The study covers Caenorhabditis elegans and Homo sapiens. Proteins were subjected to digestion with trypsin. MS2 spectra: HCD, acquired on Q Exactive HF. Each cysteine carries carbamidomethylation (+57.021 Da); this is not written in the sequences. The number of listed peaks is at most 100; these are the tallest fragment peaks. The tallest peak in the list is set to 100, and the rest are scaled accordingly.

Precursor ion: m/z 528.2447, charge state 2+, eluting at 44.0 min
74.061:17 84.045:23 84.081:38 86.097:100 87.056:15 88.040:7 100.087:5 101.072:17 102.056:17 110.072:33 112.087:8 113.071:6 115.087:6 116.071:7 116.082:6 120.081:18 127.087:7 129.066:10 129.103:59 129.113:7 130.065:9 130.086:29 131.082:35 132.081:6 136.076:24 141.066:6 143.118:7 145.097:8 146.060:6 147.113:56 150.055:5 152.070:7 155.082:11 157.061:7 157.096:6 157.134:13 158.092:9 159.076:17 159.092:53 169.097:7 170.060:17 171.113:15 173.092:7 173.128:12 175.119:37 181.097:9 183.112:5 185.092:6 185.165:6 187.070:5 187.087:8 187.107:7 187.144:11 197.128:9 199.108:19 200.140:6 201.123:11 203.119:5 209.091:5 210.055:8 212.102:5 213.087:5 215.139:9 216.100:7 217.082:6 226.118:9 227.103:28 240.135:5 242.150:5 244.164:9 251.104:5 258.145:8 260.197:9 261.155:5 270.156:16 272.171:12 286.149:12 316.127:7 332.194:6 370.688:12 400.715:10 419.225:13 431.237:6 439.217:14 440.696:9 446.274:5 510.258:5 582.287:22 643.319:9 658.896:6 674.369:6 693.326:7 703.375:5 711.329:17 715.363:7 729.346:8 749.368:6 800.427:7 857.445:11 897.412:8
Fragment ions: immonium E-H2O = 84.045, immonium K-NH3 = 84.081, immonium Q = 101.072, immonium E = 102.056, y_1-H2O = 129.103, y_1-NH3 = 130.086, a_2 = 131.082, immonium Y = 136.076, b_2-H2O = 141.066, y_1 = 147.113, b_2 = 159.076, immonium W = 159.092, y_2-NH3 = 258.145, y_3 = 332.194, y_4 = 419.225, y_7-NH3 2+ = 440.696, y_5 = 582.287, y_6-H2O = 693.326, y_6 = 711.329, y_7 = 897.412
Possible sequences:
1. SAWEYSGQK: 0.99
Modified residues: none
Chemical formula: C47H66N12O16
Precursor mass error: +2.7 ppm
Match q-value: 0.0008
Protein: Multifunctional fusion protein (alh-6, G5EC31)
Species: Caenorhabditis elegans
Precursor neutral mass: 1054.475 Da